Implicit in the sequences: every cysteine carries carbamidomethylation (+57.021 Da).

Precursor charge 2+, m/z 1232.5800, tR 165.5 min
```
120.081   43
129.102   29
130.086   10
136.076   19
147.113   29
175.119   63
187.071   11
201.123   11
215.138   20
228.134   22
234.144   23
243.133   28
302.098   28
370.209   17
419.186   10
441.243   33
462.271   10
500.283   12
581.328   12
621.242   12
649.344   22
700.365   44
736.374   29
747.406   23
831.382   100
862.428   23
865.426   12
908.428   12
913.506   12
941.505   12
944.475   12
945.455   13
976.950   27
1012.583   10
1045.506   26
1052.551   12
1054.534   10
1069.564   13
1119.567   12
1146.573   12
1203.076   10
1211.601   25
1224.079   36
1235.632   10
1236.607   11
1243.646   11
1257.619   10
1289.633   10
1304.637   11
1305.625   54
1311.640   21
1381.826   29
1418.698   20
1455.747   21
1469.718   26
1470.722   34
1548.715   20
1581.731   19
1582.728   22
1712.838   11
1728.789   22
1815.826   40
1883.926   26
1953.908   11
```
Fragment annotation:
y1 +R 175.12
y3 +ED 419.19
y5 +SD 621.24
y7 +PI 831.38
y8 +L 944.48
y9 +T 1045.51
y10 +T 1146.57
y12 +GT 1304.64
y13 +N 1418.70
y14 +Y 1581.73
y15 +F 1728.79
y16 +S 1815.83
y16++ 908.43
y17++ +H 976.95
b3 +[Carbamyl]-VIN 370.21
b4 +A 441.24
b6 +AH 649.34
b7 +S 736.37
b8-H2O 865.43
b16-H2O 1712.84
parent-NH3++ 1224.08
int. IS 201.12
int. TL 215.14
int. IN 228.13
Imm-F 120.08
Imm-Y 136.08
y14 13C 1582.73
Peptide: [Carbamyl]-VINAAHSFYNGTTTLPISDEDR
P(correct): 99%
Modifications: carbamylation on the N-terminus
Elemental formula: C106H162N30O38
Error: -8.6 ppm
Intensity explained: 49%
Source protein: GMP synthase [glutamine-hydrolyzing] (GMPS, P49915)
Residues: 296-317
Protein's organism: Homo sapiens
Neutral mass: 2463.145 Da

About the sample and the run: Species: Homo sapiens. Sample conditions: run type: fraction series; strain: HEK293; material: cells; dose: 250 µg peptide; fraction: 02. Enzymatic digestion was performed using trypsin. The data were collected using HCD fragmentation.